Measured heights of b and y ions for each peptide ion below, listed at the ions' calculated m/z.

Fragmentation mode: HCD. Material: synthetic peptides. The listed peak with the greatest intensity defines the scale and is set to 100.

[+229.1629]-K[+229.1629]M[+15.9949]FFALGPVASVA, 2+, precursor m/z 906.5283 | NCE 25
189.123 4 <y2>
276.155 1 <y3>
347.193 2 <y4>
543.314 11 <y6>
587.428 3 <b1>
600.335 14 <y7>
606.864 24 <b6²⁺>
635.375 34 <b7²⁺>
683.901 5 <b8²⁺>
713.419 4 <y8>
733.436 75 <b9²⁺>
768.954 100 <b10²⁺>
784.456 2 <y9>
812.470 89 <b11²⁺>
862.005 39 <b12²⁺>
881.532 3 <b3>
1028.600 5 <b4>
1099.637 9 <b5>
1212.722 16 <b6>
1269.743 12 <b7>
1465.864 2 <b9>

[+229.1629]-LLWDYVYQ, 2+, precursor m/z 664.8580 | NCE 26
147.076 32 <y1>
310.140 45 <y2>
456.338 4 <b2>
642.418 3 <b3>
757.445 27 <b4>
920.508 55 <b5>
1019.576 100 <b6>
1182.640 33 <b7>

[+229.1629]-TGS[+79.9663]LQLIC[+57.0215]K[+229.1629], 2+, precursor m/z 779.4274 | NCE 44
331.218 60 <b1>
376.276 69 <y1>
388.239 50 <b2>
536.306 100 <y2>
649.390 40 <y3>
762.474 26 <y4>
796.380 4 <b5>
890.533 8 <y5>
1003.617 4 <y6>

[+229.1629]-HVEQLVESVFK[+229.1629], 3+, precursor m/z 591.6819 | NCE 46
184.118 4 <b1²⁺>
233.652 5 <b2²⁺>
298.174 33 <b3²⁺>
362.203 100 <b4²⁺>
367.229 86 <b1>
376.276 52 <y1>
418.745 9 <b5²⁺>
466.298 47 <b2>
523.344 83 <y2>
595.340 97 <b3>
622.413 12 <y3>
709.445 17 <y4>
723.399 88 <b4>
836.483 20 <b5>
838.487 12 <y5>
935.551 2 <b6>
937.556 3 <y6>

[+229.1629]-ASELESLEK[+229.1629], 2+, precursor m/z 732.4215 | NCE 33
301.207 74 <b1>
376.276 100 <y1>
388.239 28 <b2>
505.318 52 <y2>
517.282 82 <b3>
618.402 26 <y3>
630.366 47 <b4>
705.434 82 <y4>
759.409 84 <b5>
834.477 42 <y5>
846.441 36 <b6>
947.561 35 <y6>
959.525 25 <b7>
1076.604 13 <y7>
1088.567 34 <b8>
1163.636 41 <y8>

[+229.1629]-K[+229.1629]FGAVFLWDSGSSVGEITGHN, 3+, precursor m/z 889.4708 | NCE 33
270.120 21 <y2>
327.141 15 <y3>
428.189 26 <y4>
431.781 10 <b4²⁺>
481.315 50 <b5²⁺>
541.273 9 <y5>
554.850 100 <b6²⁺>
587.428 10 <b1>
611.392 79 <b7²⁺>
704.431 10 <b8²⁺>
727.337 24 <y7>
761.945 76 <b9²⁺>
805.461 18 <b10²⁺>
826.405 7 <y8>
833.971 15 <b11²⁺>
877.488 24 <b12²⁺>
913.437 9 <y9>
921.004 19 <b13²⁺>
961.624 8 <b5>
970.538 8 <b14²⁺>
999.048 9 <b15²⁺>
1057.491 10 <y11>
1063.570 20 <b16²⁺>
1108.692 9 <b6>
1120.112 12 <b17²⁺>
1144.523 15 <y12>
1221.776 16 <b7>
1259.550 16 <y13>
1445.629 12 <y14>

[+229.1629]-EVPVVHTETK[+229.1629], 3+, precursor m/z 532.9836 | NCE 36
359.213 24 <b1>
376.276 27 <y1>
422.740 25 <y5²⁺>
445.768 18 <b6²⁺>
458.281 70 <b2>
472.274 3 <y6²⁺>
477.323 41 <y2>
496.292 8 <b7²⁺>
555.334 12 <b3>
570.335 4 <y8²⁺>
606.366 46 <y3>
619.869 3 <y9²⁺>
654.402 100 <b4>
707.414 98 <y4>
753.471 98 <b5>
844.473 17 <y5>
943.541 3 <y6>

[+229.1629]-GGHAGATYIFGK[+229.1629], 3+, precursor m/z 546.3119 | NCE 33
241.140 14 <b3²⁺>
276.658 11 <b4²⁺>
290.686 3 <y3²⁺>
305.169 37 <b5²⁺>
340.688 40 <b6²⁺>
344.213 1 <b2>
376.276 10 <y1>
391.211 56 <b7²⁺>
433.297 64 <y2>
472.743 23 <b8²⁺>
481.272 14 <b3>
529.285 7 <b9²⁺>
552.309 5 <b4>
580.366 100 <y3>
609.331 4 <b5>
680.368 7 <b6>
693.450 30 <y4>
781.415 5 <b7>
856.513 10 <y5>
944.479 4 <b8>
957.561 3 <y6>

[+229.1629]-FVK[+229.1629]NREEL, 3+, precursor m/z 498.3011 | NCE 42
132.102 29 <y1>
377.239 81 <b1>
417.286 100 <b3²⁺>
474.308 55 <b4²⁺>
476.307 33 <b2>
509.298 10 <y6²⁺>
546.288 8 <y4>
558.832 16 <y7²⁺>

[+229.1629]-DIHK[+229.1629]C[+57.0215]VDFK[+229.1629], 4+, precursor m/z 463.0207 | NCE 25
262.176 4 <y2²⁺>
298.174 22 <b3²⁺>
318.204 21 <b4³⁺>
345.197 56 <b1>
371.548 62 <b5³⁺>
376.276 38 <y1>
404.571 39 <b6³⁺>
442.913 100 <b7³⁺>
458.281 24 <b2>
464.600 8 <y7³⁺>
476.803 24 <b4²⁺>
491.936 11 <b8³⁺>
502.295 79 <y8³⁺>
523.344 53 <y2>
556.818 8 <b5²⁺>
595.340 3 <b3>
606.352 6 <b6²⁺>
627.868 35 <y6²⁺>
638.371 68 <y3>
663.866 13 <b7²⁺>
737.440 15 <y4>
897.470 12 <y5>

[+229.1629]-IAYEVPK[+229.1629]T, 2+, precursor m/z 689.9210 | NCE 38
343.254 47 <b1>
414.291 29 <b2>
477.323 4 <y2>
574.376 100 <y3>
577.355 15 <b3>
630.392 15 <b7²⁺>
673.445 20 <y4>
706.397 59 <b4>
802.487 9 <y5>
805.466 40 <b5>
902.518 2 <b6>
965.551 11 <y6>
1036.588 21 <y7>

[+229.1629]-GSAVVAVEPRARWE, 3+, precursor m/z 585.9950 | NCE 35
148.060 3 <y1>
287.192 1 <b1>
334.140 2 <y2>
374.224 2 <b2>
407.720 100 <y6²⁺>
445.261 12 <b3>
521.775 1 <y8²⁺>
544.329 34 <b4>
557.294 1 <y9²⁺>
561.278 4 <y4>
598.353 2 <b10²⁺>
606.828 2 <y10²⁺>
643.398 19 <b5>
656.362 1 <y11²⁺>
691.881 1 <y12²⁺>
711.923 1 <b12²⁺>
714.435 19 <b6>
735.397 3 <y13²⁺>
813.503 6 <b7>
814.432 3 <y6>
942.546 9 <b8>